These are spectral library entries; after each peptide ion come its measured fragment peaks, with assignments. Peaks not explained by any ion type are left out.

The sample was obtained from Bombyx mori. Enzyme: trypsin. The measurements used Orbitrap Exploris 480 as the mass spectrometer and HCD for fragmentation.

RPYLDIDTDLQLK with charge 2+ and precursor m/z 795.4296
201.12	4	internal LD-CO
217.08	3	internal DT
229.12	4	internal LD
242.19	5	y2-H2O
254.16	9	b2
260.20	36	y2
314.10	2	internal DTD-H2O
332.11	3	internal DTD
370.25	7	y3-H2O
371.23	12	y3-NH3
388.26	8	y3
437.23	5	b7 2+
478.75	3	b8-H2O 2+
487.75	4	b8 2+
501.34	18	y4
530.31	5	b4
536.26	9	b9-H2O 2+
545.26	19	b9 2+
601.81	4	b10 2+
645.34	24	b5
665.84	2	b11 2+
717.42	7	y6
758.42	10	b6
786.43	10	precursor-H2O 2+
786.92	17	precursor-NH3 2+
855.44	3	b7-H2O
856.43	3	b7-NH3
873.45	30	b7
945.53	5	y8
974.50	5	b8
1071.52	8	b9-H2O
1072.50	9	b9-NH3
1089.53	100	b9
1174.62	3	a10
1202.61	36	b10
1302.67	10	a11
1312.65	4	b11-H2O
1313.65	5	b11-NH3
1330.67	42	b11
1415.76	11	y12-H2O
1443.75	12	b12
Estimated probability: 99%

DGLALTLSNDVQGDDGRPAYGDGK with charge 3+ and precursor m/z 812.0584
173.06	10	b2
185.13	10	internal LA
187.14	22	internal LT-CO
202.08	7	internal SN
204.13	53	y2
215.14	15	internal LT
230.08	7	internal ND
242.15	9	internal GLA
258.15	19	a3
268.17	8	internal ALT-H2O
286.14	100	b3
286.18	9	internal ALT
317.11	22	internal SND
319.16	11	y3
357.18	60	b4
376.18	14	y4
416.18	7	internal SNDV
430.19	8	internal LSND
442.27	9	a5
470.26	8	b5
539.25	11	y5
553.30	15	b6-H2O
668.30	6	y13 2+
707.34	17	y7
717.84	12	y14 2+
775.35	7	y15 2+
832.37	17	y16 2+
867.38	8	y17-NH3 2+
875.89	40	y17 2+
920.46	26	y9
932.43	21	y18 2+
974.45	9	y19-NH3 2+
982.95	34	y19 2+
1035.49	16	y10
1039.50	15	y20 2+
1150.51	7	y11
1207.54	41	y12
1318.58	18	y13-NH3
1335.60	24	y13
1434.67	10	y14
1549.68	8	y15
Estimated probability: 99%

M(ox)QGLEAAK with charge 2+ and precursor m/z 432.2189
101.07	27	imm. Q
102.06	23	imm. E
129.10	100	y1-H2O
130.09	55	y1-NH3
147.11	88	y1
212.10	10	b2-CH4SO
218.15	22	y2
276.10	8	b2
289.19	22	y3
300.16	7	internal GLE
400.22	18	y4-H2O
531.32	10	y5
588.34	41	y6
699.37	20	y7-NH3
Estimated probability: 99%

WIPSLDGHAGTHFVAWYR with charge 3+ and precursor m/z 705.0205
157.10	10	internal PS-CO
159.09	27	imm. W
175.12	85	y1
185.09	14	internal PS
272.18	100	a2
300.17	8	b2
595.30	18	y4
605.30	13	y16 3+
605.63	16	y16 3+ 13C
607.29	10	internal PSLDGH
672.84	11	y11 2+
694.37	14	y5
701.35	19	y12 2+
758.86	13	y13 2+
815.40	13	y14 2+
841.44	20	y6
858.92	25	y15 2+
898.44	10	y16-H2O 2+
907.45	49	y16 2+
978.50	13	y7
1136.57	33	y9
1207.60	29	y10
Estimated probability: 99%